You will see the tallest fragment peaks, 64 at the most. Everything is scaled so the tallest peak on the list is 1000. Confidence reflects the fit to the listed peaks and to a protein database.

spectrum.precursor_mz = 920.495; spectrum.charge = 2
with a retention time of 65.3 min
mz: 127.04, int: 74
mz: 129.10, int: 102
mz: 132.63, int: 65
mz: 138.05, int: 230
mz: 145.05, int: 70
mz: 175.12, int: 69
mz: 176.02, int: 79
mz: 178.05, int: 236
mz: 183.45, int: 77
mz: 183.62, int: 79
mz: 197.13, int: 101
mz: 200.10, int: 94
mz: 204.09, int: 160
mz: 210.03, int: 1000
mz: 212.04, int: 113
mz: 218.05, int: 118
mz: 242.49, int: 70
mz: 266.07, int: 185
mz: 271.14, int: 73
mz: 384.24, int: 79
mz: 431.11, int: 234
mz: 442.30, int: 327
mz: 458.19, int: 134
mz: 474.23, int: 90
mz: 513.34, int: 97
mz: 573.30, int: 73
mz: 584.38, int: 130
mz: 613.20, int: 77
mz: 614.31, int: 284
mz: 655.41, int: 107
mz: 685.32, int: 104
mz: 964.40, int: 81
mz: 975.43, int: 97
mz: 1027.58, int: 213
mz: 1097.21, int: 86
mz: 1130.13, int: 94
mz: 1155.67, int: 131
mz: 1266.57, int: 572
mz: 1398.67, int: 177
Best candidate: AQEEVQKSADVAAAPVVK
Posterior probability: 90%
Competing matches: none found
Bonds covered: 8 of 17; Order not fixed by the main ion series: A1-Q2, V5-Q6, S8-V11, P15-K18
Annotation: 129.10 = y1-H2O | 200.10 = b2 | 442.30 = y4 | 458.19 = b4 | 513.34 = y5 | 584.38 = y6 | 655.41 = y7 | 685.32 = b6 | 1027.58 = y11 | 1155.67 = y12 | 1398.67 = b14

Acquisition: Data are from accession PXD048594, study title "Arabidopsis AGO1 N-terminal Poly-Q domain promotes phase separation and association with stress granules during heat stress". The sample is from Arabidopsis thaliana. Recorded for this sample: material: seedlings, GFP immunoprecipitate. The peptides come from proteins digested with trypsin. The mass spectrometer was Q Exactive Plus.